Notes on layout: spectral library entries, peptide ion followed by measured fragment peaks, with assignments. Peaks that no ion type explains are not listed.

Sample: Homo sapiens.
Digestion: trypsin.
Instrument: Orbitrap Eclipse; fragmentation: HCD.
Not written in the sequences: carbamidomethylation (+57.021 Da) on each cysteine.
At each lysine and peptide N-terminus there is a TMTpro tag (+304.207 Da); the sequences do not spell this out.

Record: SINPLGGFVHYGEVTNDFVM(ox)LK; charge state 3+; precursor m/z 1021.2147
110.07:58 <immonium H>
120.08:30 <immonium F>
273.13:10 <int HY-CO>
301.13:15 <int HY>
305.21:21 <tag ion>
392.25:34 <b1>
451.32:57 <y1>
487.19:12 <int HYGE>
505.33:23 <b2>
564.40:25 <y2>
619.37:100 <b3>
647.44:35 <y3-CH4SO>
663.88:17 <b10++>
664.38:24 <b10++ isotope>
711.44:10 <y3>
716.43:11 <b4>
746.51:12 <y4-CH4SO>
773.92:9 <b12++>
829.51:22 <b5>
886.53:10 <b6>
943.55:34 <b7>
1062.62:15 <a8>
1090.62:35 <b8>
1161.69:9 <a9>
1189.69:28 <b9>
1190.69:31 <b9 isotope>
Assignment confidence: near certain, 99%

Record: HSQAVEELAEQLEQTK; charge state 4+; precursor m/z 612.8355
201.09:7 <int AE>
240.10:10 <int EQ-H2O>
243.13:4 <int EL>
258.11:5 <int EQ>
259.09:5 <int EE>
305.21:4 <tag ion>
320.18:11 <b3-H2O++>
329.19:22 <b3++>
331.71:6 <y3-H2O++>
364.70:50 <b4++>
372.18:4 <int EEL>
414.24:27 <b5++>
442.27:8 <b1>
451.32:32 <y1>
478.76:40 <b6++>
534.28:5 <b7-H2O++>
543.28:100 <b7++>
552.37:28 <y2>
599.82:33 <b8++>
635.34:13 <b9++>
635.84:13 <b9++ isotope>
657.36:7 <b3>
662.42:5 <y3-H2O>
663.40:8 <y3-NH3>
680.43:12 <y3>
699.86:4 <b10++>
700.36:5 <b10++ isotope>
728.40:11 <b4>
791.46:5 <y4-H2O>
809.47:8 <y4>
827.47:11 <b5>
956.51:4 <b6>
1085.55:7 <b7>
Assignment confidence: near certain, 99%

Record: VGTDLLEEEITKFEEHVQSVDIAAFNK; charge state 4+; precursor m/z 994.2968
110.07:46 <immonium H>
120.08:35 <immonium F>
259.09:22 <int EE>
305.21:49 <tag ion>
404.28:38 <b1>
451.32:100 <y1>
565.36:63 <y2>
677.38:82 <b4>
712.43:63 <y3>
783.47:58 <y4>
790.46:65 <b5>
827.11:21 <b16+++>
854.50:50 <y5>
860.14:17 <b17+++>
903.54:39 <b6>
967.59:25 <y6>
969.06:15 <b12++>
1003.19:25 <b21+++>
1003.53:58 <b21+++ isotope>
1032.59:28 <b7>
1107.11:16 <b14++>
1107.61:28 <b14++ isotope>
1171.63:38 <b15++>
1172.13:63 <b15++ isotope>
1290.67:21 <b9>
Assignment confidence: near certain, 99%